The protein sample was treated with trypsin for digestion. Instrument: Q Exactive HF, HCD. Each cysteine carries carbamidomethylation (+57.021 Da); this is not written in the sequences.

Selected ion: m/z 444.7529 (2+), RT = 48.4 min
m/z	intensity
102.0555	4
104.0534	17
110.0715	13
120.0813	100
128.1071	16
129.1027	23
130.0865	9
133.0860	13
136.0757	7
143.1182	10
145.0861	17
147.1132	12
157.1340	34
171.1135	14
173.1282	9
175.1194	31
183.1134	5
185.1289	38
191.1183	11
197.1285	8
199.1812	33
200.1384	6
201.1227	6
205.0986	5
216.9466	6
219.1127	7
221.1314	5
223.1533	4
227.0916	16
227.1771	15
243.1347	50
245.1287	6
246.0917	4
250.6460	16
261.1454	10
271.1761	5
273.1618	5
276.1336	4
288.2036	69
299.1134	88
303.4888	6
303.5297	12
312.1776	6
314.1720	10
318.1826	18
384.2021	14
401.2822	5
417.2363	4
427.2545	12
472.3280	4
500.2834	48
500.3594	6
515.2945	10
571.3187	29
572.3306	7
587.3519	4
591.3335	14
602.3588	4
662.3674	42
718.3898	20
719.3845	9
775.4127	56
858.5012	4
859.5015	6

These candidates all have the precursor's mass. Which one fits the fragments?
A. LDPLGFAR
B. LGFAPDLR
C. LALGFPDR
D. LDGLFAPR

B: LGFAPDLR.

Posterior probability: 0.99
What each peak is: [(120.0813, "Imm-F"), (288.2036, "y2"), (775.4127, "y7"), (500.2834, "y4"), (175.1194, "y1"), (571.3187, "y5"), (718.3898, "y6"), (318.1826, "b3"), (250.6460, "y4^2"), (171.1135, "b2"), (143.1182, "a2"), (271.1761, "y2-NH3"), (276.1336, "internal-GFA")]